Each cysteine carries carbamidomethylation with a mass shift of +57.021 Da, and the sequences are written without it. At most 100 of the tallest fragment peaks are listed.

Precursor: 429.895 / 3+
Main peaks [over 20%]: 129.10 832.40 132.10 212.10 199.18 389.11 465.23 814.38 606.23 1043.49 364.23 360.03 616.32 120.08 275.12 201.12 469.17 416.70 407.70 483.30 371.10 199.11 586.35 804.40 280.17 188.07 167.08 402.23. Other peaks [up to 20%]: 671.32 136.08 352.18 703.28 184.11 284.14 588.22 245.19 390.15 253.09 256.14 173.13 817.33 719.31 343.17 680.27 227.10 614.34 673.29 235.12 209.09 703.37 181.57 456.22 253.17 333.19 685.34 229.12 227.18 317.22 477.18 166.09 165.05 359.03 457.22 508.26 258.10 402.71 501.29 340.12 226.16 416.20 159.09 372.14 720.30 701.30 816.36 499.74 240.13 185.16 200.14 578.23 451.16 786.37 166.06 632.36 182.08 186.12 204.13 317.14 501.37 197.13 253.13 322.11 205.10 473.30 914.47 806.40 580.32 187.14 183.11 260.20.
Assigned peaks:
y1 +L 132.10
y2 +L 245.19
b2 +II 227.18
b3 +H 364.23
b4 +H 501.29
b5 +D 616.32
b6++ +S 352.18
b7 +E 832.40
b7++ 416.70
b8++ +P 465.23
b9 +N 1043.49
b6-H2O 685.34
b6-H2O++ 343.17
b7-H2O 814.38
b7-H2O++ 407.70
b8-H2O++ 456.22
a2 199.18
a4 473.30
a7 804.40
int HDS-H2O 322.11
int HDS 340.12
int HHD 390.15
int HDSE 469.17
int HHDS 477.18
Leading candidate: IIHHDSEPNLL
Probability: 0.99
PTMs: none
Elemental formula: C57H90N16O18
Theoretical neutral mass: 1286.6619 Da

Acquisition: The sample material stems from Homo sapiens. Digestion was done with chymotrypsin. The instrument was Orbitrap Eclipse, and the fragmentation method was HCD.